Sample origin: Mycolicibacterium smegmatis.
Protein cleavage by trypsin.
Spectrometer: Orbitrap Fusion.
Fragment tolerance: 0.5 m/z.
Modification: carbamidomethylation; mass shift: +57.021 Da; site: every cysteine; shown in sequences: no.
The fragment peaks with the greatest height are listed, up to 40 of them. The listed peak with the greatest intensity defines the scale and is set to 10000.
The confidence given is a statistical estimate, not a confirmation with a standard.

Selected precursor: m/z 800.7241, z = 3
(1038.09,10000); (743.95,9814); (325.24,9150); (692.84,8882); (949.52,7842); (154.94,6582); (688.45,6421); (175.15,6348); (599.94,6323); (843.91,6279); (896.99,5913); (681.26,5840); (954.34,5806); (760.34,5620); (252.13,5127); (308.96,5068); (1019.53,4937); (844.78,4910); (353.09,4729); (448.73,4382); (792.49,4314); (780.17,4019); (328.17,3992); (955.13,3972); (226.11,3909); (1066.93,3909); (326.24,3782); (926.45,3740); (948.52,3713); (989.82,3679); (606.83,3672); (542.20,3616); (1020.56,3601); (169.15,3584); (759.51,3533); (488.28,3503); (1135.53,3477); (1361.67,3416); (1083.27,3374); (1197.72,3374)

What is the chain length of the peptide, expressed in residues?
Its length is 24 residues.

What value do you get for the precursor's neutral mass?
The value is 2399.150 Da, the product of (m/z − 1.00728) and 3.

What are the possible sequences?
GNPGPAGYGAVVYDADHATVLAER (99%)

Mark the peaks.
* 175.15 = y1
* 488.28 = y4
* 688.45 = y6
* 759.51 = y7
* 1197.72 = y11
* 681.26 = y12^2
* 780.17 = y14^2
* 843.91 = y16^2
* 954.34 = y18^2
* 989.82 = y19^2
* 1038.09 = y20^2
* 1066.93 = y21^2
* 743.95 = y22^3 or b16-H2O^2

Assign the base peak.
What appears at m/z 1038.09 is y20^2, namely the last 20 residues (PAGYGAVVYDADHATVLAER), charge 2+.

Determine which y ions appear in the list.
y1, y4, y6, y7, y11, y12, y14, y16, y18, y19, y20 and y21.

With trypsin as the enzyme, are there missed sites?
Missed cleavages: none.